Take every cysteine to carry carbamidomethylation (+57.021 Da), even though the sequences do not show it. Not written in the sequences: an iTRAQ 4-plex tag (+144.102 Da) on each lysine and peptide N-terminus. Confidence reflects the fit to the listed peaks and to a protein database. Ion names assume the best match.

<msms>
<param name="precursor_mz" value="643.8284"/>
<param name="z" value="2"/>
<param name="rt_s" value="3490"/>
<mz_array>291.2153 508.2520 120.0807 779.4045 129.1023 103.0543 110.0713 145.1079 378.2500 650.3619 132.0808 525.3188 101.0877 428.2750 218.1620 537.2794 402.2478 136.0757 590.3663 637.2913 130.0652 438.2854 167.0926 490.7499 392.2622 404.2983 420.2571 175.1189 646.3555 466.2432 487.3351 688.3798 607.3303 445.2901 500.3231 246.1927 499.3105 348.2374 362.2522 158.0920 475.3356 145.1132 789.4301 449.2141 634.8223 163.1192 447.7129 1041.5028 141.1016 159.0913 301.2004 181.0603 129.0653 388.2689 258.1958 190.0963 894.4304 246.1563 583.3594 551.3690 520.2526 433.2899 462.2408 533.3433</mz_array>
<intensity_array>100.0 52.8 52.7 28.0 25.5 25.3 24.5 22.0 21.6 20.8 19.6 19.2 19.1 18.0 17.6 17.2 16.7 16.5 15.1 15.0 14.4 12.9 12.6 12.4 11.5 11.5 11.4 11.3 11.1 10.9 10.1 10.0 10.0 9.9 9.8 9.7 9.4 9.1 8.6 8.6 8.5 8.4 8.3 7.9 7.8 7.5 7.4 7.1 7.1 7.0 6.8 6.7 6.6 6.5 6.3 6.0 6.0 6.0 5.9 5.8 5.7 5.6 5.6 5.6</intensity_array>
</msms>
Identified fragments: [(175.1189, "y1 +R"), (466.2432, "y4 +SGF"), (537.2794, "y5 +A"), (650.3619, "y6 +I"), (779.4045, "y7 +E"), (894.4304, "y8 +D"), (447.7129, "y8^2+"), (1041.5028, "y9 +F"), (246.1563, "b1 +T"), (508.2520, "b3 +FD"), (637.2913, "b4 +E"), (158.0920, "y1-NH3"), (449.2141, "y4-NH3"), (520.2526, "y5-NH3"), (218.1620, "a1"), (634.8223, "precursor-H2O^2+"), (120.0807, "imm F"), (145.1079, "tag ion")]
Potential peptides: {"TFDEIASGFR": "99%"}
Chemical formula: C55[13C]3H87N14[15N]O18
Calculated monoisotopic mass: 1285.6425 Da
Bond coverage: 7 of 9
From protein: Solute carrier family 2, facilitated glucose transporter member 1 (SLC2A1, P11166)
Location: 459-468

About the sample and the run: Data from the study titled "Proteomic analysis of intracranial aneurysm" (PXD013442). Taxon: Homo sapiens. Sample details: material: brain vessel tissue; groups in itraq mix: control and three intracranial aneurysm subgroups (pooled). enzyme=trypsin. For these measurements the instrument was LTQ Orbitrap and fragmentation was done by HCD.